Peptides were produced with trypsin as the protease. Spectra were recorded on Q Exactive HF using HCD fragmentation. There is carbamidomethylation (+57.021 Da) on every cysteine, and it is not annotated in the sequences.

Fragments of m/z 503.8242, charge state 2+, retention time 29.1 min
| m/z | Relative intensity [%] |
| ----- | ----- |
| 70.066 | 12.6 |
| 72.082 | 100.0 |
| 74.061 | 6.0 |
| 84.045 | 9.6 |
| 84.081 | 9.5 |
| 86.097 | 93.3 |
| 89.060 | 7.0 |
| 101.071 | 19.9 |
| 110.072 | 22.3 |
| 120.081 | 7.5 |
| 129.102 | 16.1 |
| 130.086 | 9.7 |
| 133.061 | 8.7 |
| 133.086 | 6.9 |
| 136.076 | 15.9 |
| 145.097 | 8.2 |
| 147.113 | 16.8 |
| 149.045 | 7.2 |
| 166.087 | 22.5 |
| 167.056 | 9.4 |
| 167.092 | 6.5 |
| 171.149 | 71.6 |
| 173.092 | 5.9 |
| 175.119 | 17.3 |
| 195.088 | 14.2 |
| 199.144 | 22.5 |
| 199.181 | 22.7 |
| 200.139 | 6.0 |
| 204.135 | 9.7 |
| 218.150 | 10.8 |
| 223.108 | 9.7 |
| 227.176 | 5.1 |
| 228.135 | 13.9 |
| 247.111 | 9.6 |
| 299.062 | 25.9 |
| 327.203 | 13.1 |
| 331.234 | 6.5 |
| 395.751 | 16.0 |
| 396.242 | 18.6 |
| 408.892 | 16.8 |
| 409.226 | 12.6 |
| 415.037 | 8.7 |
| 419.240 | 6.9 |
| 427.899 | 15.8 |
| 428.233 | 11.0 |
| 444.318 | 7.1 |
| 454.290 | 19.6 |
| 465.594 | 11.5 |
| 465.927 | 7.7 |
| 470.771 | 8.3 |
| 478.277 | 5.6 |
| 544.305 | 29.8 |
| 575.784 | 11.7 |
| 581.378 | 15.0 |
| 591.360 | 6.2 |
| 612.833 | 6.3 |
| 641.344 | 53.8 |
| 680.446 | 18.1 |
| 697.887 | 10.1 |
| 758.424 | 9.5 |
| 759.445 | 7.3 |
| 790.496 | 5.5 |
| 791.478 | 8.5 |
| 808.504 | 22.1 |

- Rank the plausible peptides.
  VVQVHLLAK, 0.99

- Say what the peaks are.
  147.113 [y(1)] | 218.150 [y(2)] | 331.234 [y(3)] | 444.318 [y(4)] | 581.378 [y(5)] | 680.446 [y(6)] | 808.504 [y(7)] | 454.290 [y(8) 2+] | 199.144 [b(2)] | 327.203 [b(3)] | 129.102 [y(1)-H2O] | 130.086 [y(1)-NH3] | 200.139 [y(2)-H2O] | 791.478 [y(7)-NH3] | 396.242 [y(7)-NH3 2+] | 171.149 [a(2)] | 199.181 [internal LL-CO] | 227.176 [internal LL] | 228.135 [internal VQ] | 478.277 [internal QVHL] | 72.082 [imm(V)] | 84.045 [imm(Q-NH3)] | 84.081 [imm(K-NH3)] | 86.097 [imm(L/I)] | 101.071 [imm(Q)] | 110.072 [imm(H)]

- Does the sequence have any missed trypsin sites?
  None present.